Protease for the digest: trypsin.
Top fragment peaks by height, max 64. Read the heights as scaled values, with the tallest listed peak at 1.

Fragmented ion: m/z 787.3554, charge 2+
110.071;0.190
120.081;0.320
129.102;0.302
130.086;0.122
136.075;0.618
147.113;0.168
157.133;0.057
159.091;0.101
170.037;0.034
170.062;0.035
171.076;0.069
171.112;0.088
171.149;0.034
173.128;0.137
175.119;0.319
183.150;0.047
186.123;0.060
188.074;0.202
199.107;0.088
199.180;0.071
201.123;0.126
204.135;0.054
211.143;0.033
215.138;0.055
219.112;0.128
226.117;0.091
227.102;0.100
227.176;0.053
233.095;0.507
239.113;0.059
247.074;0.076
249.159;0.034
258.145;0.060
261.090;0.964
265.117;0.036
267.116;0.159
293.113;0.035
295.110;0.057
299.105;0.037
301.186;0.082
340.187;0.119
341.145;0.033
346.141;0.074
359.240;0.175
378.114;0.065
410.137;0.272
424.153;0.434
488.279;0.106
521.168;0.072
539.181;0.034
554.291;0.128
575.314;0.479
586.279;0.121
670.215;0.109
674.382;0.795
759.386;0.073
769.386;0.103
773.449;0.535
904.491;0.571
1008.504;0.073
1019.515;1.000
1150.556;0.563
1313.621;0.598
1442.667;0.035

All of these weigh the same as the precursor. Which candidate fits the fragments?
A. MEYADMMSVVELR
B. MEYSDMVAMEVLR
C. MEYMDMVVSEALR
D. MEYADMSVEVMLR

Best fit: C
The number of matched b and y ions is 6 for A, 6 for B, 14 for C and 6 for D.

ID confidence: 99%
Peak annotations: imm. Y (136.075); y1 (175.119); a2 (233.095); MD internal (247.074); b2 (261.090); EY-CO internal (265.117); YM-CO internal (267.116); EY internal (293.113); YM internal (295.110); DMV internal (346.141); y3 (359.240); MDM internal (378.114); YMD internal (410.137); b3 (424.153); y4 (488.279); EYMD internal (539.181); y5 (575.314); b5 (670.215); y6 (674.382); y7 (773.449); y8 (904.491); y9 (1019.515); y10 (1150.556); y11 (1313.621); y12 (1442.667)